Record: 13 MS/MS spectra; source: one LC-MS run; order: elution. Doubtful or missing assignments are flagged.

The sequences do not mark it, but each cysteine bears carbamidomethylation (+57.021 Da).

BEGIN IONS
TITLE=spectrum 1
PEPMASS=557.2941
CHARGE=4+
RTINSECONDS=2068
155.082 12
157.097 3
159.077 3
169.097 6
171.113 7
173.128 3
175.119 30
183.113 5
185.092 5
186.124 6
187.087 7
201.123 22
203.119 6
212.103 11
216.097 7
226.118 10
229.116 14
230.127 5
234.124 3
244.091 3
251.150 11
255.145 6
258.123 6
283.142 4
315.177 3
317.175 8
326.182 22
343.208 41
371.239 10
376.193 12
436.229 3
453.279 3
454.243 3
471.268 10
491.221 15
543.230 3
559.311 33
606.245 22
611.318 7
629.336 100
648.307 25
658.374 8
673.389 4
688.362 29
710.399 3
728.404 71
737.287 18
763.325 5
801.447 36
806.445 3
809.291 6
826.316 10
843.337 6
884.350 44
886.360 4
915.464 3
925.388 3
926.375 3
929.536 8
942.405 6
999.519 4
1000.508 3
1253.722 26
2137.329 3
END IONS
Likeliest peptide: MGPGATTGGDKPNLKIESTPVR
P(correct): 90%
Mods: none; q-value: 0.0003
Interpreted peaks:
  801.447 y7
  559.311 y5
  175.119 y1
  688.362 y6
  1253.722 y11
  212.103 int GPG
  226.118 int PGA
  371.239 y3
  929.536 y8
  216.097 int TGG
  186.124 y3^2
  258.123 a3
  283.142 int GPGA
  453.279 int KPNL
Likely interfering peptide: AWGNNQDGVVASQPAR (3+), giving y3 343.208, y4 471.268, b5 543.230, y6 629.336, y7 728.404, b8 843.337, b9 942.405, y10 999.519

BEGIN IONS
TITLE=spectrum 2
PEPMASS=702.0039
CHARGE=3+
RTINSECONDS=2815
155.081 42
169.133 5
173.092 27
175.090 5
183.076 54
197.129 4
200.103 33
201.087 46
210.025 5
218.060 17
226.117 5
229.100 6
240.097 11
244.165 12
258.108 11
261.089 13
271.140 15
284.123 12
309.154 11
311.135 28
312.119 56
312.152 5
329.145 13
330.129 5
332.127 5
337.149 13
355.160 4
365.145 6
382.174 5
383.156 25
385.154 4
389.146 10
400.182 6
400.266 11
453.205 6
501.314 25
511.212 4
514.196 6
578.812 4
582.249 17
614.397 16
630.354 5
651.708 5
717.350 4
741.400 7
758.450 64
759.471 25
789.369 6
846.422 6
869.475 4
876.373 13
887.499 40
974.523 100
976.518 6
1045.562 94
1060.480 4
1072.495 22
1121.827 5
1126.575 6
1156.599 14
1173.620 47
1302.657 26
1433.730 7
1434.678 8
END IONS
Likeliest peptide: EAEAQAAMEQASEGSLTRPK
P(correct): 99%
Mods: none; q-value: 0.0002
Interpreted peaks:
  974.523 y9
  1045.562 y10
  758.450 y7
  312.119 b3-18
  183.076 b2-18
  1173.620 y11
  201.087 b2
  887.499 y8
  200.103 int AQ
  311.135 int EAQ-18
  173.092 a2
  1302.657 y12
  383.156 b4-18
  501.314 y4
  582.249 b6-18
  614.397 y5
  271.140 int AQA
  1156.599 y11-17
  261.089 int ME
  329.145 int EAQ
  244.165 y2
  400.266 y3
  240.097 int EQ-18
  258.108 int EQ
  389.146 int MEQ
  400.182 int AEAQ
  330.129 b3
  332.127 int AME
  869.475 y8-18
  511.212 b5-18
  717.350 y13^2

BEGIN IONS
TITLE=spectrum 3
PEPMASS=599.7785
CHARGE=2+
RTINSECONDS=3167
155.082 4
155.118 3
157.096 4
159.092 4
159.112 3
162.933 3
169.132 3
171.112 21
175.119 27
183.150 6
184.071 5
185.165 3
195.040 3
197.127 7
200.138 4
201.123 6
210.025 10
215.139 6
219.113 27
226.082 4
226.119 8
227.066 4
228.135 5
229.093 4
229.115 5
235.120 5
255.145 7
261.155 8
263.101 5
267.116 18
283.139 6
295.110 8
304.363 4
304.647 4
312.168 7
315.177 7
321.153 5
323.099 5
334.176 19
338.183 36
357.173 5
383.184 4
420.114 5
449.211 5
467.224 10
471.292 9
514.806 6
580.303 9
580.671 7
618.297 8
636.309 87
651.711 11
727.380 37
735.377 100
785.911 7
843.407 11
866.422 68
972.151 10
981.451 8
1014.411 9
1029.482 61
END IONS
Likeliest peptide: NNQDFLEYR
P(correct): 99%
Mods: none; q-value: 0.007
Interpreted peaks:
  727.380 y5
  338.183 y2
  175.119 y1
  467.224 y3
  580.303 y4
  321.153 y2-17
  449.211 y3-18
  229.093 b2
Likely interfering peptide: AVYMVGSYGPR (2+), giving b2 171.112, b3 334.176, y6 636.309, y7 735.377, y8 866.422, y9 1029.482

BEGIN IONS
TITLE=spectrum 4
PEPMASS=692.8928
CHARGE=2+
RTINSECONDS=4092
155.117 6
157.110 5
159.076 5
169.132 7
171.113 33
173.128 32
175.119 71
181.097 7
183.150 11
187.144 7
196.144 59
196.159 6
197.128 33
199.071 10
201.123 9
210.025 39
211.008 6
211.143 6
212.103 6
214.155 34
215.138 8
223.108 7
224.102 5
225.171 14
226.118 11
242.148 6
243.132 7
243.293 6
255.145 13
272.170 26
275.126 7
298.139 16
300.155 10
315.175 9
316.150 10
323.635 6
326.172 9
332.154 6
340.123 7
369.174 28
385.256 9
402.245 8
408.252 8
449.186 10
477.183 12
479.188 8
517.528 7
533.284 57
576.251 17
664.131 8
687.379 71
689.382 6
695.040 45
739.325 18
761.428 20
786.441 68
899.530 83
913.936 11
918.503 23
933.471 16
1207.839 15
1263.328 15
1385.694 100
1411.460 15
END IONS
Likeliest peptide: AVESVLVSSQLPR
P(correct): 99%
Mods: none; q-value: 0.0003
Interpreted peaks:
  899.530 y8
  175.119 y1
  687.379 y6
  786.441 y7
  171.113 b2
  369.174 b4-18
  272.170 y2
  298.139 int VES-18
  255.145 y2-17
  316.150 int VES
  300.155 b3
  385.256 y3
  157.110 y1-18

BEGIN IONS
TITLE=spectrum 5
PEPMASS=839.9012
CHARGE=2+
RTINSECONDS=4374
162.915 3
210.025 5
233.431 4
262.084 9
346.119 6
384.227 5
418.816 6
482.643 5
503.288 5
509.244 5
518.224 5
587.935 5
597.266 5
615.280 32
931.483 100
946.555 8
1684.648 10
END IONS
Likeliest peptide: TCANMAVPPAYADLGK
P(correct): 60%
Interpreted peaks:
  931.483 y9
  615.280 int PPAYAD
  262.084 b2
  346.119 int CAN
  503.288 y5
  518.224 int PAYAD

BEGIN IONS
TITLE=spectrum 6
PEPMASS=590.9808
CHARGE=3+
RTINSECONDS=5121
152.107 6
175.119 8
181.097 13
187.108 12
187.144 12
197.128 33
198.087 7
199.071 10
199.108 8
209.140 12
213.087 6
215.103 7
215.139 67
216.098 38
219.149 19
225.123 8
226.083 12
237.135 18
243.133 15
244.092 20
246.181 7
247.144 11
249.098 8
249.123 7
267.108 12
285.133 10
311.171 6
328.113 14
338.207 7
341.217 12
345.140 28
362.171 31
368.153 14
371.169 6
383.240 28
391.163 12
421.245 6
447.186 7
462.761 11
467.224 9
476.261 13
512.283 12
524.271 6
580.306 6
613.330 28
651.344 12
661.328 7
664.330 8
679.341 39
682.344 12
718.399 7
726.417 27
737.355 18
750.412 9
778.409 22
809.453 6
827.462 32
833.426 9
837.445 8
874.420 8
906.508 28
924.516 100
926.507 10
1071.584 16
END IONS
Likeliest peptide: ELLTNEFPTLTEHVK
P(correct): 99%
Mods: none; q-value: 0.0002
Interpreted peaks:
  924.516 y8
  215.139 a2
  679.341 int PTLTEH
  827.462 y7
  613.330 y5
  383.240 y3
  345.140 int TNE
  906.508 y8-18
  726.417 y6
  1071.584 y9
  243.133 b2
  682.344 b6-18
  512.283 y4
  391.163 int NEF
  462.761 y8^2
  467.224 int TEHV
  225.123 b2-18
  246.181 y2
  338.207 b3-18
  809.453 y7-18

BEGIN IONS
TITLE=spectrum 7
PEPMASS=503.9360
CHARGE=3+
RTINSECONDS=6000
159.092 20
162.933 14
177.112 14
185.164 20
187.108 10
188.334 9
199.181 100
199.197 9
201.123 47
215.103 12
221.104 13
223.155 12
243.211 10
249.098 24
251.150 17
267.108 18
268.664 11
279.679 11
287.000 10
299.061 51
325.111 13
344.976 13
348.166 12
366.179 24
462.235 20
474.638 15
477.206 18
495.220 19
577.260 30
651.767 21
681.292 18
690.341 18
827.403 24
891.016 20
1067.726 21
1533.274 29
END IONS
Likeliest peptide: ILVDIEHLDWEK
P(correct): 90%
Mods: none; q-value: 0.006
Interpreted peaks:
  199.181 a2
  577.260 y4
  366.179 int HLD
  827.403 y6
  462.235 y3
  159.092 immonium W
  495.220 int DIEH
  690.341 y5

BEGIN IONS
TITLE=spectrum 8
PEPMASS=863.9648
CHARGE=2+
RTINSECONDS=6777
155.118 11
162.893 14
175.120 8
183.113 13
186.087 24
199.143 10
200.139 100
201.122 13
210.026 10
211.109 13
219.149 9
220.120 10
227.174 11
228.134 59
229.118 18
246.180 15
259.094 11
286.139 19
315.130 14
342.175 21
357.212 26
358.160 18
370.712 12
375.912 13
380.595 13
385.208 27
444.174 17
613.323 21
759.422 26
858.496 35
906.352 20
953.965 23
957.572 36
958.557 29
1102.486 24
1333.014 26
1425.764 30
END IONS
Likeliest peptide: NINAEEVVVGDLVEVK
P(correct): 90%
Mods: none; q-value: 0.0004
Interpreted peaks:
  200.139 a2
  228.134 b2
  957.572 y9
  858.496 y8
  385.208 int VGDL
  759.422 y7
  357.212 y3-18
  186.087 int NA
  342.175 b3
  286.139 int GDL
  229.118 int EV
  358.160 int EEV
  444.174 int NAEE
  246.180 y2
  315.130 int NAE
  201.122 int EV-28
  211.109 b2-17
  259.094 int EE
  199.143 int VV

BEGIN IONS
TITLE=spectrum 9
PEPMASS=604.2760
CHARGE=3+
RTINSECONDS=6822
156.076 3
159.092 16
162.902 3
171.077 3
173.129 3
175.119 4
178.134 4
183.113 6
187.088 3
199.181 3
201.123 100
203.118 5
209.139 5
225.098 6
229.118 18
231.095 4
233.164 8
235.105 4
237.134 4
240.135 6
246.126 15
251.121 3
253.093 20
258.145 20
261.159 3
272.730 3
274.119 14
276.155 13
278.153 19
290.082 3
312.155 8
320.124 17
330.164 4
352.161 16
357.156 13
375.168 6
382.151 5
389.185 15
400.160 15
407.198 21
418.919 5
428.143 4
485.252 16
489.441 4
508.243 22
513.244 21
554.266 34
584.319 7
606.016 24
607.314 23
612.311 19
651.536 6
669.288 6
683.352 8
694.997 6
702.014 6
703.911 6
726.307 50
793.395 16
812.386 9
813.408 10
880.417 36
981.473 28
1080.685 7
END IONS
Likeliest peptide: LFDHVAECLGDFMEK
P(correct): 99%
Mods: only the fixed ones; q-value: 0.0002
Interpreted peaks:
  726.307 y6
  554.266 y4
  513.244 b4
  407.198 y3
  258.145 y2-18
  612.311 b5
  320.124 int GDF
  352.161 int DHV
  485.252 a4
  400.160 int FDH
  389.185 y3-18
  276.155 y2
  812.386 b7
  683.352 b6
  233.164 a2
  584.319 a5
  669.288 y5
  261.159 b2

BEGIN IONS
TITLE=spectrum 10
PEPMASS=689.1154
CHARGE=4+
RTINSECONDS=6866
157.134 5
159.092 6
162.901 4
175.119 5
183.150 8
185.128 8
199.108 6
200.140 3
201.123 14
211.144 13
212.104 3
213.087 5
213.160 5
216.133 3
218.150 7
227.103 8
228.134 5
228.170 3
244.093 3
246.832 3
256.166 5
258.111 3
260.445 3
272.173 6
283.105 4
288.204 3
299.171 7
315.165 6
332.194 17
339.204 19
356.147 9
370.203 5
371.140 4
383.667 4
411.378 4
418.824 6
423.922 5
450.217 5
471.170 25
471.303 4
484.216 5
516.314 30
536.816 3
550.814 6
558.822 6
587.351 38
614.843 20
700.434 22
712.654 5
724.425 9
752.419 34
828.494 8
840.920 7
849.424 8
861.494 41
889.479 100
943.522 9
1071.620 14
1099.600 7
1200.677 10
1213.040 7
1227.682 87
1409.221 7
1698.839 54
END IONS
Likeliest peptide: RPIAQWHPLQPEEDIDGALAALNAK
P(correct): 99%
Mods: none; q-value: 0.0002
Interpreted peaks:
  889.479 b7
  1227.682 b10
  587.351 y6
  752.419 b6
  516.314 y5
  471.170 int PEED
  700.434 y7
  339.204 int PLQ
  332.194 y3
  201.123 y2-17
  211.144 int PI
  724.425 a6
  943.522 y10
  356.147 int PEE
  849.424 b14^2
  227.103 int PE
  828.494 y9
  185.128 int IA
  183.150 int PI-28
  299.171 int ALN
  218.150 y2
  315.165 y3-17
  199.108 int PE-28
  159.092 immonium W
  175.119 b3-18^2
  256.166 int ALA
  228.134 int LN
  157.134 int IA-28
  244.093 int DGA
  200.140 y2-18

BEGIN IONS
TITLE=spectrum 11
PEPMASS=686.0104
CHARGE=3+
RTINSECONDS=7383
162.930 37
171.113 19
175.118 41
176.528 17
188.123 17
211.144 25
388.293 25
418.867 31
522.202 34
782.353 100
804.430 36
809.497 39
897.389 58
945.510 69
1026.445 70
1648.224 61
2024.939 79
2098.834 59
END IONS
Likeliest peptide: IKAEYAQLLEDMQNSFR
P(correct): 90%
Mods: none; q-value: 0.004
Interpreted peaks:
  782.353 y6
  1026.445 y8
  897.389 y7
  175.118 y1
  804.430 b7

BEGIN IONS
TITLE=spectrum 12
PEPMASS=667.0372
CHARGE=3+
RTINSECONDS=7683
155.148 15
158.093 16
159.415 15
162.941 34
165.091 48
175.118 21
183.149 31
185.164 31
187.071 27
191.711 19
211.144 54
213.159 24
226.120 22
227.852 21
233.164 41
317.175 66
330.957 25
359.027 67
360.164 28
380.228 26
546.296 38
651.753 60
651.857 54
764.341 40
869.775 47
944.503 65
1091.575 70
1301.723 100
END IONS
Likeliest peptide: VLGELWPLFGGSLTKPER
P(correct): 90%
Mods: none; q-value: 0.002
Interpreted peaks:
  1301.723 y12
  1091.575 y10
  944.503 y9
  546.296 y10^2
  185.164 a2
  213.159 b2
  175.118 y1
  158.093 y1-17

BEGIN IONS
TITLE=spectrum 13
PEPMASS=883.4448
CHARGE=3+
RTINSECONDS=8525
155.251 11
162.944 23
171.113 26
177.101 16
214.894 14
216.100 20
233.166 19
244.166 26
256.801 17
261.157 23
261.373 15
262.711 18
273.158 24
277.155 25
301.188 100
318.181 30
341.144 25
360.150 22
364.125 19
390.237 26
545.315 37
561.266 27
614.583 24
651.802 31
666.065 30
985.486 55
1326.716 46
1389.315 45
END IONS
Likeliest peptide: LGFLTEEQFEQWVRPQDMLGPK
P(correct): 90%
Mods: none; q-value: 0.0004
Interpreted peaks:
  301.188 y3
  985.486 y16-18^2
  1326.716 y11
  545.315 y5
  318.181 b3
  244.166 y2
  171.113 b2
  341.144 int PQD
  273.158 y5^2

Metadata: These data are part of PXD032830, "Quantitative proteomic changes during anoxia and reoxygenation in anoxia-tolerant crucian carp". The study asks how the proteome of the anoxia-tolerant crucian carp responds to anoxia and reoxygenation. Brain, heart and liver from fish kept in normoxia, five days of anoxia, or five days of anoxia plus one day of reoxygenation (six fish per group) were analysed by label-free proteomics. Tissue lysis, acetone precipitation, reduction and alkylation, trypsin digestion, ZipTip C18 cleanup; nano-LC on a 50 cm PepMap C18 column with a Q Exactive, data-dependent top-10 HCD, label-free quantification. Experimental condition: organism: Carassius carassius. Digested with trypsin. Spectra from Q Exactive.